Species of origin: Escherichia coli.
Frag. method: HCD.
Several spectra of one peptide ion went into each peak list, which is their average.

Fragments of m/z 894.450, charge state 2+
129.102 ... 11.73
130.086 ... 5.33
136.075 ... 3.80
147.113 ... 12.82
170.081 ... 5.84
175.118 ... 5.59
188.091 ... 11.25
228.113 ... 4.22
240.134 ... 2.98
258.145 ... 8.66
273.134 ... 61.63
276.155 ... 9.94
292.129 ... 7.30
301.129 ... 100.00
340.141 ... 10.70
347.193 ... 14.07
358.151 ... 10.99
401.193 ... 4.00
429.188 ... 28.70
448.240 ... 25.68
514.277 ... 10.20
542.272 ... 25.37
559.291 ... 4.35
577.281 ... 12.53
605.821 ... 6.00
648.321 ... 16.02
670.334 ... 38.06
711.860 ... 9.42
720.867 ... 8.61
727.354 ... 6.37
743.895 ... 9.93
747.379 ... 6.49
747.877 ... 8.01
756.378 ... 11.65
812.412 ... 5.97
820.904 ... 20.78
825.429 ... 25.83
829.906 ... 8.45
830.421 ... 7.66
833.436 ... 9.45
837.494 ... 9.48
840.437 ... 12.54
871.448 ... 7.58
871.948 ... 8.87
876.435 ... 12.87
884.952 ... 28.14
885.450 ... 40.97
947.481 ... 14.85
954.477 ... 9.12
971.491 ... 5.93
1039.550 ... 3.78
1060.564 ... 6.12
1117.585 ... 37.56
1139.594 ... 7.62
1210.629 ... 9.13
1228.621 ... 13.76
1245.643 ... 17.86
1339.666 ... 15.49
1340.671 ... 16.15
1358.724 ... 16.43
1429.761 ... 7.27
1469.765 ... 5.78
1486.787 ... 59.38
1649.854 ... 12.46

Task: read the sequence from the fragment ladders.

In neutral form, the 2+ precursor at m/z 894.450 has a mass of 1786.885 Da.

The y ladder begins at 19.018 (water plus a proton) and is read from the C-terminus:
y1 147.113: +128.095 = K
y2 276.155: +129.042 = E
y3 347.193: +71.038 = A
y4 448.240: +101.047 = T
y5 577.281: +129.041 = E
y6 648.321: +71.040 = A
Final y -> MH+: 1139.57 = residues not identified by this step

The b ladder begins at 1.007 (a proton) and is read from the N-terminus:
b2 301.129: +300.122 = maybe H + Y, or N + W; order not shown
b3 358.151: +57.022 = G
b4 429.188: +71.037 = A
b5 542.272: +113.084 = L/I
b6 670.334: +128.062 = Q
b7 727.354: +57.020 = G
b8 840.437: +113.083 = L/I
b9 954.477: +114.040 = N
b? 1340.671: +386.194 = residues not identified by this step

b 954.477 plus y 648.321 differs from the neutral mass plus two protons by 186.10 = maybe S + V; order not shown

What the steps support is [gap 300.122]GALQGLN[gap 186.10]AETAEK; they leave the rest open. Mass does not tell L from I, so L stands for either.

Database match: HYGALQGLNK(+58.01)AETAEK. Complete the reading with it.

300.122 = HY (calculated 300.122)
186.10 = K(+58.01) (calculated 186.100)
The peptide's calculated mass is 1786.885 Da.

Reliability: confident
Fragment matches: 147.113 -> y1; 276.155 -> y2; 347.193 -> y3; 448.240 -> y4; 577.281 -> y5; 648.321 -> y6; 301.129 -> b2; 358.151 -> b3; 429.188 -> b4; 542.272 -> b5; 670.334 -> b6; 727.354 -> b7; 840.437 -> b8; 954.477 -> b9; 1340.671 -> b12; 129.102 -> y1-H2O; 130.086 -> y1-NH3; 258.145 -> y2-H2O; 1228.621 -> y11-H2O; 1469.765 -> y14-H2O; 340.141 -> b3-H2O; 747.877 -> b14-H2O++; 273.134 -> a2; 401.193 -> a4; 514.277 -> a5; 885.450 -> p-H2O++; 292.129 -> int. YGA; 136.075 -> imm. Y